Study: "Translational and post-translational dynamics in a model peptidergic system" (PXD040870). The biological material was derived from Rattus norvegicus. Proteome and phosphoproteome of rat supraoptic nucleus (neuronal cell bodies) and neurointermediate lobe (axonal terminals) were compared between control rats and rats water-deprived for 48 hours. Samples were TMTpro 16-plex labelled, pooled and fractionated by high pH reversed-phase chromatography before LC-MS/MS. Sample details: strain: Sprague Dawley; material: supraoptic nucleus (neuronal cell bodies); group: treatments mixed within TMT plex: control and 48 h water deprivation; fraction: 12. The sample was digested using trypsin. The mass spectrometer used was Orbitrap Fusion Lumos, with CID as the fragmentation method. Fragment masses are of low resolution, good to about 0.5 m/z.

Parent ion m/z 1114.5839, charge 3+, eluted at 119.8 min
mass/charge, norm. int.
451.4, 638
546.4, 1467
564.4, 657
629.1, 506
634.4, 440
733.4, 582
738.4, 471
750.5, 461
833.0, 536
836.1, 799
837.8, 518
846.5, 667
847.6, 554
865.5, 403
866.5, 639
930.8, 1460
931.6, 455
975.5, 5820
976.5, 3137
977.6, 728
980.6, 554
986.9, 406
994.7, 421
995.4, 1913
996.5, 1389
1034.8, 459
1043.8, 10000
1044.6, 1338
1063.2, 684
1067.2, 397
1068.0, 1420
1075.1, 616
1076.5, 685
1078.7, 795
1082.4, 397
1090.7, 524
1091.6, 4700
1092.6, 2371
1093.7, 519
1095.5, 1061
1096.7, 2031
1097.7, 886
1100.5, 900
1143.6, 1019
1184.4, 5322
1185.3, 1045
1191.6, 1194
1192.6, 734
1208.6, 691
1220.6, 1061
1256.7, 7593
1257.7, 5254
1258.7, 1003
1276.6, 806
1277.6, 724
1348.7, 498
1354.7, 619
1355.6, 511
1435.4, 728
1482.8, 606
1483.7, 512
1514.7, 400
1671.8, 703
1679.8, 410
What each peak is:
451.4,y1
564.4,y2
865.5,y5
994.7,y6
1091.6,y7
1220.6,y8
1348.7,y10
930.8,y14^2
995.4,y15^2
1043.8,y16^2
1100.5,y17^2
1184.4,y19^2
733.4,b4
846.5,b5
975.5,b6
1143.6,b8
1256.7,b9
1482.8,b11
546.4,y7^2 or y2-H2O
976.5,b6+i
1092.6,y7+i
1257.7,b9+i
Top hit: [+304.2071]-AVEELEPAIPEPVWEGAEPEEGDIK[+304.2071]
Assignment confidence: 99%
PTMs: a TMTpro tag on the N-terminus and a TMTpro tag on K25 | Share of listed intensity explained: 65% | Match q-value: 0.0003 | Source protein: KN motif and ankyrin repeat domains 4 (Kank4, D4A6X3) | Organism: Rattus norvegicus | Precursor neutral mass: 3340.730 Da | Stretches of unproven order: A1-E4, P7-A8, P12-E15, G16-A17, E21-D23